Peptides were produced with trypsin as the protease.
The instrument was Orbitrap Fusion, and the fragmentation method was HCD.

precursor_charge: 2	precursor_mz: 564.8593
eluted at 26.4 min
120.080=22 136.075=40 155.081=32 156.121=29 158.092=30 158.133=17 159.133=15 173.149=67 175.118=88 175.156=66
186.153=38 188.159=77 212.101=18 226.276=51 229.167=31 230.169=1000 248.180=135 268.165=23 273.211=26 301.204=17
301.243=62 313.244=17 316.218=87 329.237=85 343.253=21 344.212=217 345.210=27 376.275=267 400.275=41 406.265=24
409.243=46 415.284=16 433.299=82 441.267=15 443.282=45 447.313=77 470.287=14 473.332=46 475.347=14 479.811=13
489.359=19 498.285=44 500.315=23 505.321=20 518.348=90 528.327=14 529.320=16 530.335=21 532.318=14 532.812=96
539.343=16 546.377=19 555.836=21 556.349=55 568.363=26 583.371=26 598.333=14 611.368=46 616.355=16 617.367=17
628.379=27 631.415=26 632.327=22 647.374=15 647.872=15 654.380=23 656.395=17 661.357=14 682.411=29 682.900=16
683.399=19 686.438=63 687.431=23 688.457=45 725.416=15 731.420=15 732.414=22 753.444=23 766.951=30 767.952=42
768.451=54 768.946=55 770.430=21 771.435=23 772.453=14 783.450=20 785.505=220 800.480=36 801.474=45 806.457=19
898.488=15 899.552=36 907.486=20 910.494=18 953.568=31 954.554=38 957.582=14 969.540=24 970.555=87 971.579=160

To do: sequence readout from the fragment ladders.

At charge 2+, a precursor m/z of 564.8593 gives a neutral mass of 1127.704 Da.

y-ion series, C-terminus onward, starting at 19.018 (water plus a proton):
y1 376.275: +357.257 = K(+229.16)
y2 447.313: +71.038 = A
y3 518.348: +71.035 = A
y5 688.457: +170.109 = possibly A + V, or G + L/I (order not shown)
y6 785.505: +97.048 = P
Last y ion to whole peptide (MH+): 343.21 = N with the terminal +229.16

b-ion series, N-terminus onward, starting at 1.007 (a proton):
b1 344.212: +343.205 = N with the terminal +229.16
b2 441.267: +97.055 = P
b3 498.285: +57.018 = G
b4 611.368: +113.083 = L/I
b5 682.411: +71.043 = A
b6 753.444: +71.033 = A
Mass difference, last b ion to MH+ minus H2O: 357.26 = K(+229.16)

The match is (+229.16)-NPGIAAK(+229.16) (calculated mass 1127.707 Da). Telling L from I takes more than these masses.

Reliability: 0.99
Marked peaks: 376.275 -> y1, 447.313 -> y2, 518.348 -> y3, 316.218 -> y4++, 688.457 -> y5, 785.505 -> y6, 344.212 -> b1, 441.267 -> b2, 498.285 -> b3, 611.368 -> b4, 682.411 -> b5, 753.444 -> b6, 470.287 -> a3, 583.371 -> a4, 556.349 -> precursor-NH3++, 268.165 -> internal PGI, 230.169 -> cleaved tag